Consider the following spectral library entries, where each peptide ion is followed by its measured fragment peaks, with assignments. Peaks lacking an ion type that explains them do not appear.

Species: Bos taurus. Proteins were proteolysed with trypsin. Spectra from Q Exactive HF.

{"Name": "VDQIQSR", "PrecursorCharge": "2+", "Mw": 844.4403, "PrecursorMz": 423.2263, "masses": [72.081, 84.045, 86.097, 101.071, 175.119, 187.108, 215.103, 262.150, 307.174, 343.160, 390.209, 503.293, 614.322, 631.349, 746.377], "heights": [100, 9, 22, 24, 16, 16, 15, 9, 15, 9, 20, 17, 6, 21, 13], "ann": ["imm. V", "imm. Q-17", "imm. L/I", "imm. Q", "y1", "a2", "b2", "y2", "y5-18^2+", "b3", "y3", "y4", "y5-17", "y5", "y6"]}
Assignment confidence: 0.99

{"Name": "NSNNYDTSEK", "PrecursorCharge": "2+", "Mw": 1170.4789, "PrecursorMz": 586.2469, "masses": [87.056, 88.040, 129.103, 147.113, 174.087, 202.083, 299.099, 464.237, 579.262, 742.326, 856.374, 970.421], "heights": [93, 92, 68, 62, 48, 100, 24, 50, 63, 42, 40, 33], "ann": ["a1", "imm. D", "y1-18", "y1", "a2", "b2", "b3-17", "y4", "y5", "y6", "y7", "y8"]}
Assignment confidence: 0.99

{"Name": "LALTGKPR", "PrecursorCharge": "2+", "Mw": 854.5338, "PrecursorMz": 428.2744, "masses": [70.066, 74.060, 84.081, 86.097, 157.134, 175.119, 185.129, 272.171, 279.672, 298.213, 327.208, 336.214, 362.727, 371.732, 400.267, 558.336, 671.419, 742.458], "heights": [3, 2, 1, 100, 41, 4, 54, 7, 15, 8, 4, 43, 1, 29, 4, 50, 25, 8], "ann": ["imm. P", "imm. T", "imm. K-17", "imm. L/I", "a2", "y1", "b2", "y2", "y5^2+", "b3", "y6-18^2+", "y6^2+", "y7-18^2+", "y7^2+", "y3", "y5", "y6", "y7"]}
Assignment confidence: 0.99

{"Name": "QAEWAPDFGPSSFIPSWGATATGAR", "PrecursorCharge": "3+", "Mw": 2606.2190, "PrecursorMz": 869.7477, "masses": [185.092, 200.103, 311.135, 329.145, 404.225, 458.202, 470.204, 475.265, 498.197, 515.223, 537.770, 568.250, 569.238, 576.313, 586.261, 601.260, 647.347, 704.368, 890.447, 945.409, 977.478, 984.424, 1002.431, 1056.521, 1074.531, 1187.616, 1255.538, 1402.602, 1420.613], "heights": [5, 3, 2, 6, 3, 3, 2, 3, 5, 3, 14, 3, 5, 5, 12, 2, 4, 19, 11, 7, 9, 3, 9, 5, 100, 7, 5, 2, 4], "ann": ["internal-PS", "b2", "b3-18", "b3", "y4", "internal-AEWA", "internal-WAPD", "y5", "b4-17", "b4", "y11^2+", "b5-18", "b5-17", "y6", "b5", "internal-PDFGPS", "y7", "y8", "y9", "b8", "y10", "b9-18", "b9", "y11-18", "y11", "y12", "b12-18", "b13-18", "b13"]}
Assignment confidence: 0.99